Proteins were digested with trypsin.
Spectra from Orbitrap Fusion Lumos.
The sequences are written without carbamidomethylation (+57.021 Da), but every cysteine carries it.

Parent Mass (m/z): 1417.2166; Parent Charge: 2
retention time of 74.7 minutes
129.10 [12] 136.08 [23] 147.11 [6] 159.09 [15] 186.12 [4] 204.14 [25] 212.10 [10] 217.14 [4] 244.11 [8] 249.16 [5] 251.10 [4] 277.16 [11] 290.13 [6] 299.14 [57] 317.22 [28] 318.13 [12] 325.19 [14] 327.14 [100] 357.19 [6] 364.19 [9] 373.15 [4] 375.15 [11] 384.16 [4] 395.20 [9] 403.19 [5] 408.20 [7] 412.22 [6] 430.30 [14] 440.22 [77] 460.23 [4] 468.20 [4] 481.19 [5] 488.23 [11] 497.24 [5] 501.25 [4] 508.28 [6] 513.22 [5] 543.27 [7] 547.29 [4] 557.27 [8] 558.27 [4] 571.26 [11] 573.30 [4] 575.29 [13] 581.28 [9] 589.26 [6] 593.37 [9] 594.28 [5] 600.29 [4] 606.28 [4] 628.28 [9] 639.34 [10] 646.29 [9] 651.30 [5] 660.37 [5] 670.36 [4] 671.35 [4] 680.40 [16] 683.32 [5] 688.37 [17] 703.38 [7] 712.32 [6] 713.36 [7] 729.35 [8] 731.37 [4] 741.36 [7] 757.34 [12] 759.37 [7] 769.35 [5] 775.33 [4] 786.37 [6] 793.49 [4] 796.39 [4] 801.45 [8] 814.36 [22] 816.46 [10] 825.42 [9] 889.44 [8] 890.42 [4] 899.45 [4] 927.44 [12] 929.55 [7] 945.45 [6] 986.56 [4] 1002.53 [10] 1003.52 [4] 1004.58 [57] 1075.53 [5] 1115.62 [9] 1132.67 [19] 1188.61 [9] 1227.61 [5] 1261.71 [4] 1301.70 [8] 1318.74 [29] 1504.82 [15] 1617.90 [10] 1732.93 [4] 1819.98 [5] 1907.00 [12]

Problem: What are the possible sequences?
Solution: YYLMWGISSDLWGEKPNISYIIGK
Match confidence: firm

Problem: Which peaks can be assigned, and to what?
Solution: 147.11 y1, 204.14 y2, 317.22 y3, 430.30 y4, 593.37 y5, 680.40 y6, 793.49 y7, 1004.58 y9, 1132.67 y10, 1261.71 y11, 1318.74 y12, 1504.82 y13, 1617.90 y14, 1732.93 y15, 1819.98 y16, 1907.00 y17, 327.14 b2, 440.22 b3, 571.26 b4, 757.34 b5, 814.36 b6, 927.44 b7, 129.10 y1-H2O, 186.12 y2-H2O, 986.56 y9-H2O, 1188.61 y21-H2O++, 299.14 a2, 412.22 a3, 543.27 a4, 729.35 a5, 786.37 a6, 899.45 a7, 212.10 PN internal, 244.11 WG internal, 249.16 YL-CO internal, 251.10 SY internal, 277.16 YL internal, 290.13 MW-CO internal, 318.13 MW internal, 325.19 PNI internal, 357.19 WGI internal, 364.19 ISY internal, 373.15 WGE internal, 375.15 MWG internal, 403.19 ISSD internal, 408.20 YLM internal, 488.23 LMWG internal, 501.25 WGEK internal, 575.29 PNISY internal, 594.28 YLMW internal, 688.37 PNISYI internal, 136.08 imm Y, 159.09 imm W

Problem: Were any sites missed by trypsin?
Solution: Zero.

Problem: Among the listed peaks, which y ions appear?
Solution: y1, y2, y3, y4, y5, y6, y7, y9, y10, y11, y12, y13, y14, y15, y16 and y17.

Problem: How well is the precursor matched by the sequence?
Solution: theoretical_mz=1417.2171; error=-0.4 ppm.